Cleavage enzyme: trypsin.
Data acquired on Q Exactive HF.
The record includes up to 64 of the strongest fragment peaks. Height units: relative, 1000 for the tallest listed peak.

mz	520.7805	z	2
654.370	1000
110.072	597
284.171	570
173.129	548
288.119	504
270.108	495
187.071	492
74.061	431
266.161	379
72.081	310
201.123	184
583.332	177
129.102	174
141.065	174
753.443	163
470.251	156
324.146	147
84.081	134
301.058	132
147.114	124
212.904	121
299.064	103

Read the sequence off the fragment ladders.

Precursor record: m/z 520.7805 | charge 2+ | neutral mass 1039.546 Da.

Take water plus a proton (19.018) as the start and read the y series from the C-terminus:
y1 147.114: +128.096 = K
y2 284.171: +137.057 = H
y3 470.251: +186.080 = W
y4 583.332: +113.081 = L/I
y5 654.370: +71.038 = A
y6 753.443: +99.073 = V
Gap from the last y ion to MH+: 287.11 = perhaps T + W (order unknown)

Reading the b ions from the N-terminus, with a proton (1.007) as the start:
b? 187.071: +186.064 = perhaps W, or A + D, or E + G (order unknown)
b? 288.119: +101.048 = T

The steps fix [186.064 Da]TVALWHK, where a mass stands for residues that they leave open. L stands for leucine or isoleucine, which have the same mass.

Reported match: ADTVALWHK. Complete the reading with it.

AD accounts for the 186.064 gap (calc. 186.064).
The whole peptide comes to 1039.545 Da, against 1039.546 measured.

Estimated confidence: secure
Interpreted peaks:
72.081,Imm-V
74.061,Imm-T
84.081,Imm-K-NH3
110.072,Imm-H
129.102,y1-H2O
147.114,y1
173.129,int TV-CO
187.071,b2
201.123,int TV
266.161,y2-H2O
270.108,b3-H2O
284.171,y2
288.119,b3
324.146,int WH
470.251,y3
583.332,y4
654.370,y5
753.443,y6